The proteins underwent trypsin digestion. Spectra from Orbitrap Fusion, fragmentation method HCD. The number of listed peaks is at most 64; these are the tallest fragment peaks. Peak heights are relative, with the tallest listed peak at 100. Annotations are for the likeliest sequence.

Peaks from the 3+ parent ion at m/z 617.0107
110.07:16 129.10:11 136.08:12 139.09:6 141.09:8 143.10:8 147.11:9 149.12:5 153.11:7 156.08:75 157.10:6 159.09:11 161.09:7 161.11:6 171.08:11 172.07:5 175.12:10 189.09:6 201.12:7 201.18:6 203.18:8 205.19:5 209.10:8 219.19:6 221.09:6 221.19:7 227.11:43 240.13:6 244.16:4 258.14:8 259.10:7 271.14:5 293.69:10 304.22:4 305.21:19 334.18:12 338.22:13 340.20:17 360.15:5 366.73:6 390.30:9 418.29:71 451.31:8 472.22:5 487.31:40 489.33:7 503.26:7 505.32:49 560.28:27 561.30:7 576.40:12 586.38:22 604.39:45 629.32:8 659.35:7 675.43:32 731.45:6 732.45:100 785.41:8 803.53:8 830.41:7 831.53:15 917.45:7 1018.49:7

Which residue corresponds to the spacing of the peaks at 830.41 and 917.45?
Gap of 87.04 observed, consistent with residue mass 87.03 for serine (S).

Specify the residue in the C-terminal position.
Histidine, H.

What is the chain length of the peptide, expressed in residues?
Residue count: 16.

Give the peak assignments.
156.08  y1+ +H
227.11  y2+ +A
340.20  y3+ +L
503.26  y4+ +Y
560.28  y5+ +G
659.35  y6+ +V
830.41  y8+ +GN
917.45  y9+ +S
1018.49  y10+ +T
418.29  b1+ +(itraq8)-I
505.32  b2+ +S
604.39  b3+ +V
675.43  b4+ +A
732.45  b5+ +G
831.53  b6+ +V
209.10  y2-H2O+
487.31  b2-H2O+
586.38  b3-H2O+
390.30  a1+
576.40  a3+
803.53  a6+
129.10  internal-GV-CO
157.10  internal-GV
161.09  internal-TS-CO
171.08  internal-TS-H2O
172.07  internal-GN
189.09  internal-TS
201.12  internal-VT
221.09  internal-GY
240.13  internal-SVA-H2O
258.14  internal-SVA
259.10  internal-SGN
271.14  internal-GNV
334.18  internal-GYL
360.15  internal-TSGN
110.07  imm. H
136.08  imm. Y

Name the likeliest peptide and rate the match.
(itraq8)-ISVAGVTSGNVGYLAH
Certainty: 99%
Other possibilities: none

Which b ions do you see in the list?
b1, b2, b3, b4, b5 and b6.

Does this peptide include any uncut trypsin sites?
Count: 0.

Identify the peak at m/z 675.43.
m/z 675.43 is labelled b4+, which refers to the first 4 residues (ISVA), charge 1+.

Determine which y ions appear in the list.
y1, y2, y3, y4, y5, y6, y8, y9 and y10.